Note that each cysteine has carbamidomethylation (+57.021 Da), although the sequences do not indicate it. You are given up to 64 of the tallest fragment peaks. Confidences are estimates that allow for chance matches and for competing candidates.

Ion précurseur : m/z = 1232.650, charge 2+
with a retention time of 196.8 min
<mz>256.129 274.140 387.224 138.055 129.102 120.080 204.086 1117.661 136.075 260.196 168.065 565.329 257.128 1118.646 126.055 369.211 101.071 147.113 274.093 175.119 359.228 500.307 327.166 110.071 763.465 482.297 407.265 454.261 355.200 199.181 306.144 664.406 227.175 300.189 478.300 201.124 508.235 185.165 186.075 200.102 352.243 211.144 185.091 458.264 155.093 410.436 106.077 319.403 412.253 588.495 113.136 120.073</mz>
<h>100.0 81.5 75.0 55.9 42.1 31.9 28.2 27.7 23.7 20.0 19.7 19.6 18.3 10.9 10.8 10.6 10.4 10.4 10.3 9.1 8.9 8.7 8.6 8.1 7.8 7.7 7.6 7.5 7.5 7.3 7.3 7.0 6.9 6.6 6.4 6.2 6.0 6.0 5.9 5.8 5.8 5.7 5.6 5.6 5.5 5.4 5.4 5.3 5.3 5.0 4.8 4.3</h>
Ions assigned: 101.071 imm. Q | 120.080 imm. F | 129.102 y1-H2O | 147.113 y1 | 199.181 LI-CO internal | 200.102 AQ internal | 227.175 LI internal | 256.129 b3-H2O | 260.196 y2 | 274.140 b3 | 300.189 SVL internal | 306.144 SAF internal | 355.200 PEK internal | 359.228 a4 | 369.211 b4-H2O | 387.224 b4 | 407.265 y3 | 478.300 y4 | 482.297 b5-H2O | 500.307 b5 | 565.329 y5 | 664.406 y6 | 763.465 y7 | 1117.661 y10
Putative peptide: SSVLIAQQTDTSDPEKVVSAFLK picked at isotope +1 - 0.65; SSVLIAQQ[+0.9840]TDTSDPEKVVSAFLK - 0.10; SSVLIAQ[+0.9840]QTDTSDPEKVVSAFLK - 0.10
Protein: Ran GTPase-activating protein 1 (RANGAP1, P46060); Location: 453-475; Protein's organism: Homo sapiens

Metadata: Biological source: Homo sapiens. Protease for the digest: trypsin. MS/MS fragmentation: HCD.